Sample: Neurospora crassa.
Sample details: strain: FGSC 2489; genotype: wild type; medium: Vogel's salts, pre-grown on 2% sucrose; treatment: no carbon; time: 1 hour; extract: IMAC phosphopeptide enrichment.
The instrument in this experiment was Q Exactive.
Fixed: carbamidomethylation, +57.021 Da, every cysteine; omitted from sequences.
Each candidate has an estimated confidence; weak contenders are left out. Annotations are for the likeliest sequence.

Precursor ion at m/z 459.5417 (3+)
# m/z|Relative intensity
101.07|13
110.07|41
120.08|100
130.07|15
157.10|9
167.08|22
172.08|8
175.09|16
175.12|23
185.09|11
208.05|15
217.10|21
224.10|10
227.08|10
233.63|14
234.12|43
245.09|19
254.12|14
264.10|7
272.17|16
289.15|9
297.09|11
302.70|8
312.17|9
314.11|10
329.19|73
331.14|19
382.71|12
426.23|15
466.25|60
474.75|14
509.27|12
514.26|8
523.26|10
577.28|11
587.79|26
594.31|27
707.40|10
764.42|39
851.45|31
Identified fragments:
y1	175.12
y2	272.17
y3	329.19
y4	466.25
y4^2+	233.63
y5	594.31
y6	707.40
y7	764.42
y7^2+	382.71
y8	851.45
y8^2+	426.23
y9^2+	474.75
y3-NH3	312.17
y5-NH3	577.28
y5-NH3^2+	289.15
y10-H3PO4^2+	509.27
b2-NH3	245.09
b3-H3PO4	331.14
a2	234.12
internal PS-CO	157.10
internal PS-H2O	167.08
internal PS	185.09
Q immonium	101.07
H immonium	110.07
F immonium	120.08
Hits: {"NFS[Phospho]PSGLQHGPR": "high"}
Mods: phosphorylation on S3 | Chemical formula: C56H86N19O20P | Theoretical neutral mass: 1375.6034 Da | Precursor mass error: -0.1 ppm | Share of listed intensity explained: 78% | Cleavages seen: 9 of 11